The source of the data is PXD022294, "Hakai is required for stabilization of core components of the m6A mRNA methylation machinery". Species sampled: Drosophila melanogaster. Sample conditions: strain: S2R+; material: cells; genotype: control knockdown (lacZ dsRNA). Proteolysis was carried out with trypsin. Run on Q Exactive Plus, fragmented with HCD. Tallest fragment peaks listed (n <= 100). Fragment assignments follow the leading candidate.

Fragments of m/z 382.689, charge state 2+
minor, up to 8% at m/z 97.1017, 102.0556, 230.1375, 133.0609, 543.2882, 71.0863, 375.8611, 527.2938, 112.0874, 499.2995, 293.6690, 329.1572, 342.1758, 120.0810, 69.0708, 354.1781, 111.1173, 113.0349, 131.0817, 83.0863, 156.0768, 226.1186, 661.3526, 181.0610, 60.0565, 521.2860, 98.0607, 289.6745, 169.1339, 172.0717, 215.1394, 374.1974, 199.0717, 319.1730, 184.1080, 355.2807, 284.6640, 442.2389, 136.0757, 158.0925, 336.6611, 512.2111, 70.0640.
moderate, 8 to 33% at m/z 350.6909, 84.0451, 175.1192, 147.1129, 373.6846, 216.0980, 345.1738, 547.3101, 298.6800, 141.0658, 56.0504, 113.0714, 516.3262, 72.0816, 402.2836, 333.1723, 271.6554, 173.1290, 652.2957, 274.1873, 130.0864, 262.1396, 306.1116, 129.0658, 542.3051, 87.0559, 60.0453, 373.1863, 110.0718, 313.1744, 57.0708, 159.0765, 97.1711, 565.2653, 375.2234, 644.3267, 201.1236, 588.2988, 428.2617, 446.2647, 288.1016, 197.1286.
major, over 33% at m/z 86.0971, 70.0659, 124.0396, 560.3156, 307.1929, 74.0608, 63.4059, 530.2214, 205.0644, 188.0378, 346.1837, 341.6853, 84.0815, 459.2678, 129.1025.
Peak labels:
* 86.0971 = imm(L/I)
* 560.3156 = y5
* 74.0608 = imm(T)
* 205.0644 = b2
* 346.1837 = y3
* 459.2678 = y4
* 350.6909 = p-CH4SO²⁺
* 373.6846 = p-H2O²⁺
* 345.1738 = y6-H2O²⁺
* 141.0658 = b2-CH4SO
* 271.6554 = y5-H2O²⁺
* 306.1116 = b3
* 542.3051 = y5-H2O
* 87.0559 = imm(N)
* 428.2617 = int(TLGR)
* 288.1016 = b3-H2O
* 230.1375 = y4²⁺
* 133.0609 = y1
* 543.2882 = y5-NH3
* 112.0874 = imm(R-NH3)
* 329.1572 = y3-NH3
* 354.1781 = y6²⁺
* 442.2389 = y4-NH3
Putative IDs: {"GM[Oxidation]TLGRN": "98%"}
Matched intensity: 33%
Bonds covered: 5 of 6
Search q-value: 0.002
Residues whose order the peaks leave open: G5-R6